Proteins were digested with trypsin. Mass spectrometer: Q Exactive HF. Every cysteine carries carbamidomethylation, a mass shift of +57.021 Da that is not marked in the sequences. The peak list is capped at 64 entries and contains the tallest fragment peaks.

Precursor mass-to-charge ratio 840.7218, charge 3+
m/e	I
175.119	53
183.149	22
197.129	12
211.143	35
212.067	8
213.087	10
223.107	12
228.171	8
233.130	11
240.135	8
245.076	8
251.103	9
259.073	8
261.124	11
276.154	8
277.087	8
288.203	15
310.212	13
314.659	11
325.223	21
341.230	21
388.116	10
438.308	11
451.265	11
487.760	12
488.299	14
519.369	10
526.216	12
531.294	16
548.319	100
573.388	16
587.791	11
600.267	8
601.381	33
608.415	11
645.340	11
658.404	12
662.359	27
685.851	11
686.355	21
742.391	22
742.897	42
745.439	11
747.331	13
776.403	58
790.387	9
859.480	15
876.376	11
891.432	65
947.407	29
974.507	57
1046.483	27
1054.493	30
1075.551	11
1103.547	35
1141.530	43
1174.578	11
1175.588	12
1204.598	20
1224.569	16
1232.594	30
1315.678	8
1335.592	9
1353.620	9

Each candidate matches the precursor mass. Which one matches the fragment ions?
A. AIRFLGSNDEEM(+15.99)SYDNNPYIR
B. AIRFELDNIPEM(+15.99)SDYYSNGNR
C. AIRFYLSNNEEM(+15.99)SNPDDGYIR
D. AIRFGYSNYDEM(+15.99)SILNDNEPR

A
Matched b and y ions per candidate: 19 for A, 3 for B, 5 for C and 3 for D.

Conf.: 0.99
Peak labels: 548.319 = y4; 891.432 = y7; 776.403 = y6; 974.507 = b9; 175.119 = y1; 1141.530 = y9; 1103.547 = b10; 601.381 = b5; 1054.493 = y8; 1232.594 = b11; 662.359 = y5; 341.230 = b3; 1204.598 = a11; 1224.569 = y10-CH4SO; 531.294 = y4-NH3; 573.388 = a5; 288.203 = y2; 859.480 = b8; 488.299 = b4; 658.404 = b6; 487.760 = b9(2+); 223.107 = SY-CO internal; 261.124 = PY internal; 1075.551 = a10; 451.265 = y3; 745.439 = b7; 233.130 = PY-CO internal; 645.340 = y5-NH3; 251.103 = SY internal; 245.076 = DE internal; 277.087 = EM(+15.99) internal; 259.073 = EM(+15.99)-H2O internal